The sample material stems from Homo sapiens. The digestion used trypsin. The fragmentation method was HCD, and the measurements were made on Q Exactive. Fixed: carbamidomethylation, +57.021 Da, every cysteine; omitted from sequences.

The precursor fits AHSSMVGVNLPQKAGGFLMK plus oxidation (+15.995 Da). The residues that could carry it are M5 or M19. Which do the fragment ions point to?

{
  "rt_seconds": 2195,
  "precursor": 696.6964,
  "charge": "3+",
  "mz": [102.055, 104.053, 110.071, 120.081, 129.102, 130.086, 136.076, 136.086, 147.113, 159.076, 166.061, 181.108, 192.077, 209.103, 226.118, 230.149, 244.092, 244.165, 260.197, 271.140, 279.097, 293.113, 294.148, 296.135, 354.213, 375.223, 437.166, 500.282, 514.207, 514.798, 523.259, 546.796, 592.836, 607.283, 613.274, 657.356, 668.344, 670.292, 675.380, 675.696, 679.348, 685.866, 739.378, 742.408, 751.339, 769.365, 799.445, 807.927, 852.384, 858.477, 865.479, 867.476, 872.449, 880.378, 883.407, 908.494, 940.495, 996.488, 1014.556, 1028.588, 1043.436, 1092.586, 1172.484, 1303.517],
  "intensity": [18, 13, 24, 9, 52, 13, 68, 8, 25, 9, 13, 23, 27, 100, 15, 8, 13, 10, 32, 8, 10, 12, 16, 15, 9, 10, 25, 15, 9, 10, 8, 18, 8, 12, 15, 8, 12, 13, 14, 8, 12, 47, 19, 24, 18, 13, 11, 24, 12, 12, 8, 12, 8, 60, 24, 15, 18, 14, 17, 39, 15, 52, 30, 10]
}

Site: M19. Peptide: AHSSMVGVNLPQKAGGFLM[Oxidation]K. M19 fits y_7 at 739.378, b_9 at 883.407 and y_10 at 1092.586; the alternative, M5, fails to.

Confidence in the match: 0.99
What each peak is: [(104.053, "Imm-M"), (110.071, "Imm-H"), (120.081, "Imm-F"), (129.102, "y_1-H2O"), (130.086, "y_1-NH3"), (147.113, "y_1"), (181.108, "a_2"), (209.103, "b_2"), (230.149, "y_2-CH4SO"), (271.140, "internal-GVN"), (294.148, "y_2"), (296.135, "b_3"), (354.213, "internal-PQK"), (514.207, "b_5"), (514.798, "y_10-CH4SO^2"), (546.796, "y_10^2"), (613.274, "b_6"), (668.344, "y_6"), (670.292, "b_7"), (675.380, "y_7-CH4SO"), (739.378, "y_7"), (769.365, "b_8"), (867.476, "y_8"), (883.407, "b_9"), (908.494, "y_18-CH4SO^2"), (940.495, "y_18^2"), (996.488, "b_10"), (1028.588, "y_10-CH4SO"), (1092.586, "y_10")]